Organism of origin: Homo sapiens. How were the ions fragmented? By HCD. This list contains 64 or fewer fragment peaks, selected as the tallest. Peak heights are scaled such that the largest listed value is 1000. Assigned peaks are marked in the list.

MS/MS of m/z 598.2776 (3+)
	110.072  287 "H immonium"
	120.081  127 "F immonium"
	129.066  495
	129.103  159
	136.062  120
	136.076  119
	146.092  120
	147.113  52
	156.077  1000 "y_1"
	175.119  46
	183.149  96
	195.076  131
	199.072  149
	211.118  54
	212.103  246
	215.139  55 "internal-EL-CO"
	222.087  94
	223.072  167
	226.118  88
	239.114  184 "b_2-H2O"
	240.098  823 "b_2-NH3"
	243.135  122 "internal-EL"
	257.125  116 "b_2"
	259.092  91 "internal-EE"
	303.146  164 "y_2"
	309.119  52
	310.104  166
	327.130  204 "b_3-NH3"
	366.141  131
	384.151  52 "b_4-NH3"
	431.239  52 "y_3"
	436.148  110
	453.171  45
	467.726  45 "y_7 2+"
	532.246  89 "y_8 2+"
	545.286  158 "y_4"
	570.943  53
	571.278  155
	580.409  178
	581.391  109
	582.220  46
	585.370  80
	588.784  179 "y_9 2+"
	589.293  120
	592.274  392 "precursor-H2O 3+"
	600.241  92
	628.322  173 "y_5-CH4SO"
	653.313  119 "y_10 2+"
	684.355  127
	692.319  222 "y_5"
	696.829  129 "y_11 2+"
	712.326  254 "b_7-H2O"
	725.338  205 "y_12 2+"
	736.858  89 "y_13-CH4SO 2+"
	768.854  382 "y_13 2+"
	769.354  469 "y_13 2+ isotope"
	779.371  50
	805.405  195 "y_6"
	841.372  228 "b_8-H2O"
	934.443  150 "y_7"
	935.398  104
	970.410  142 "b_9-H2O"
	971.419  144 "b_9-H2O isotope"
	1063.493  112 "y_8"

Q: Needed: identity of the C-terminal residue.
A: It is histidine (H).

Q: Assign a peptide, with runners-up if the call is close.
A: QQSGSELEELM(+15.99)NKFH
Assignment confidence: 0.99
Not ruled out: none in contention

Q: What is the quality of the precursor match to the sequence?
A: Compared with the calculated m/z (598.2772), the error amounts to +0.7 ppm.